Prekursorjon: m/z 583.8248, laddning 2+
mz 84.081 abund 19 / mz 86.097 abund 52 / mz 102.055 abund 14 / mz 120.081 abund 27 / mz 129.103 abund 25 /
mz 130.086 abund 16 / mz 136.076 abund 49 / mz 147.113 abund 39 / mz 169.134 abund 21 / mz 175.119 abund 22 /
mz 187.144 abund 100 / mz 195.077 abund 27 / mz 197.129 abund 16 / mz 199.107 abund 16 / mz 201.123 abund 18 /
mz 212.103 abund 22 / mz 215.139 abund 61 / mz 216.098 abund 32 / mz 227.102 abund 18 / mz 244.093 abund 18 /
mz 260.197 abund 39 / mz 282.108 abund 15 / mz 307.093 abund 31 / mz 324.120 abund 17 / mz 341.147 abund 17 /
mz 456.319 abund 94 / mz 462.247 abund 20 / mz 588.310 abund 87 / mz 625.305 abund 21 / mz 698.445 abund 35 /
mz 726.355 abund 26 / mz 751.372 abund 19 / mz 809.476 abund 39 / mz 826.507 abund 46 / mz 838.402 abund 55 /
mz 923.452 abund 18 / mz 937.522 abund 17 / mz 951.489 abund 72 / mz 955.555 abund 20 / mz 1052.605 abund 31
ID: NPEQLEPVLK
Confidence: almost certain
Could also be: n/a
Molecular formula: C52H87N13O17
Monoisotopic mass: 1165.6343 Da
Share of listed intensity explained: 42%
Bond coverage: 7 of 9
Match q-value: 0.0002
Source protein: 5-methyltetrahydropteroyltriglutamate--homocysteine S-methyltransferase (SMACR_05345, A0A8S8ZWH3)
Protein positions: 274-283
Species: Sordaria macrospora
Neutral mass: 1165.635 Da
Identified fragments: 456.319 y4, 86.097 L/I immonium, 826.507 y7, 147.113 y1, 260.197 y2, 809.476 y7-NH3, 698.445 y6, 1052.605 y9, 195.077 b2-NH3, 129.103 y1-H2O, 212.103 b2, 955.555 y8, 84.081 K-NH3 immonium, 324.120 b3-NH3, 341.147 b3, 130.086 y1-NH3, 102.055 E immonium

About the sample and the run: Taxon: Sordaria macrospora. Experimental condition: material: mycelium; medium: biomalt maize medium (BMM), liquid; time: 3 days growth; extract: anti-TagRFP-T pulldown, in-gel tryptic digest. The protein sample was treated with trypsin for digestion. Run on Q Exactive HF. The software merged each recognised isotope cluster into one peak at charge 1.